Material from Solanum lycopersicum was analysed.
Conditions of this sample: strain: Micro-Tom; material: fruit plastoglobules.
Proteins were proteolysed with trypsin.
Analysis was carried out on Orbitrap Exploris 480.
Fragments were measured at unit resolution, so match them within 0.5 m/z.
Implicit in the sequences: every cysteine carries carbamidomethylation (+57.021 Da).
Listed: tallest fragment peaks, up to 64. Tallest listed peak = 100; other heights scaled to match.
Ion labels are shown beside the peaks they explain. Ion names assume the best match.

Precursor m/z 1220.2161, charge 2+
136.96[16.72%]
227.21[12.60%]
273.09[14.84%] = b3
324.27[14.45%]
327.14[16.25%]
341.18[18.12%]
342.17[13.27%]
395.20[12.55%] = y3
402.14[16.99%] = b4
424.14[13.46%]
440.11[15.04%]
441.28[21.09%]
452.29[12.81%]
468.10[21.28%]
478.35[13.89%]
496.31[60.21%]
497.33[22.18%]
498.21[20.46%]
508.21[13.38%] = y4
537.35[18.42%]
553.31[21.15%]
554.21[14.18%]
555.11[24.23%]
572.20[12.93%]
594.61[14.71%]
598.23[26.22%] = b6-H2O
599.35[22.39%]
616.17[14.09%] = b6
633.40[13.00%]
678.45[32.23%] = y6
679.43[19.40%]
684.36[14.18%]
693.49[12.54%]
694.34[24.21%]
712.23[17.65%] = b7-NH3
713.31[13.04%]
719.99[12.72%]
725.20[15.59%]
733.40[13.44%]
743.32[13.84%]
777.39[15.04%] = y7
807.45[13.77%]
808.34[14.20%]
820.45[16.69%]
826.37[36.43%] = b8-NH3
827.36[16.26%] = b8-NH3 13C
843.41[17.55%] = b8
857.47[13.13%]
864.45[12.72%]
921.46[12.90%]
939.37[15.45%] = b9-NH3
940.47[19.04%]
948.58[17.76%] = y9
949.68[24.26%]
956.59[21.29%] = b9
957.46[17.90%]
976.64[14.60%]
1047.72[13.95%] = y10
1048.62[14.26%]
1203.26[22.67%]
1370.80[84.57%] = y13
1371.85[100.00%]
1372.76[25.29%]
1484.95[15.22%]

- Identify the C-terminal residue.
  It is lysine (K).

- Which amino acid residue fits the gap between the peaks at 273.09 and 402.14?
  gap=129.05; residue=glutamate (E); residue mass=129.04

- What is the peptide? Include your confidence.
  TGNETILNLIPLLVGNVGLIFTK
Match confidence: 0.99

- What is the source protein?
  60S acidic ribosomal protein P0 (LOC101261521, A0A3Q7HH02), residues 73 to 95.

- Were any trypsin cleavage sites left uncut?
  No missed cleavages.

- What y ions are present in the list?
  y3, y4, y6, y7, y9, y10 and y13.